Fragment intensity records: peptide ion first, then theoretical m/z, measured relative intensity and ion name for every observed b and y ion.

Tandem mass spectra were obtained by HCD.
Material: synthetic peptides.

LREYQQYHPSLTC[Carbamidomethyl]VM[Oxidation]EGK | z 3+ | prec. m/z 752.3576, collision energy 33
[147.11]=302 [y1+]
[204.13]=558 [y2+]
[270.19]=46 [b2+]
[333.18]=163 [y3+]
[345.68]=209 [b5++]
[399.24]=116 [b3+]
[409.71]=163 [b6++]
[480.21]=163 [y4+]
[491.24]=70 [b7++]
[559.77]=349 [b8++]
[562.30]=70 [b4+]
[569.27]=116 [y10++]
[579.28]=70 [y5+]
[637.80]=70 [y11++]
[651.81]=209 [b10++]
[690.36]=279 [b5+]
[708.36]=163 [b11++]
[739.31]=116 [y6+]
[758.88]=186 [b12++]
[818.42]=720 [b6+]
[838.90]=256 [b13++]
[840.36]=116 [y7+]
[888.43]=116 [b14++]
[961.95]=46 [b15++]
[981.48]=999 [b7+]
[1026.47]=46 [b16++]
[1040.48]=139 [y9+]
[1118.54]=767 [b8+]
[1137.53]=395 [y10+]

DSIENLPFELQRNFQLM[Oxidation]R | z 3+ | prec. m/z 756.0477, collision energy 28
[175.12]=90 [y1+]
[203.07]=60 [b2+]
[316.15]=60 [b3+]
[445.19]=50 [b4+]
[559.24]=30 [b5+]
[611.33]=20 [y9++]
[672.32]=80 [b6+]
[749.39]=90 [y11++]
[797.91]=999 [y12++]
[854.45]=160 [y13++]
[911.48]=320 [y14++]
[976.00]=400 [y15++]
[1032.54]=50 [y16++]

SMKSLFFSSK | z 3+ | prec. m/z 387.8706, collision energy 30
[147.11]=659 [y1+]
[174.09]=20 [b3++]
[219.08]=90 [b2+]
[234.14]=599 [y2+]
[234.63]=50 [y4++]
[321.18]=999 [y3+]
[347.17]=50 [b3+]
[434.21]=160 [b4+]
[468.25]=889 [y4+]
[472.27]=40 [y8++]
[547.29]=330 [b5+]
[615.31]=190 [y5+]
[694.36]=150 [b6+]
[815.43]=100 [y7+]

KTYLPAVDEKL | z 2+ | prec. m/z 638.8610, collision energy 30
[132.10]=202 [y1+]
[260.20]=265 [y2+]
[389.24]=190 [y3+]
[504.27]=164 [y4+]
[506.30]=430 [b4+]
[573.31]=89 [b10++]
[771.42]=999 [y7+]
[773.46]=114 [b7+]
[884.51]=126 [y8+]
[888.48]=354 [b8+]
[1017.53]=265 [b9+]
[1047.57]=278 [y9+]
[1148.62]=278 [y10+]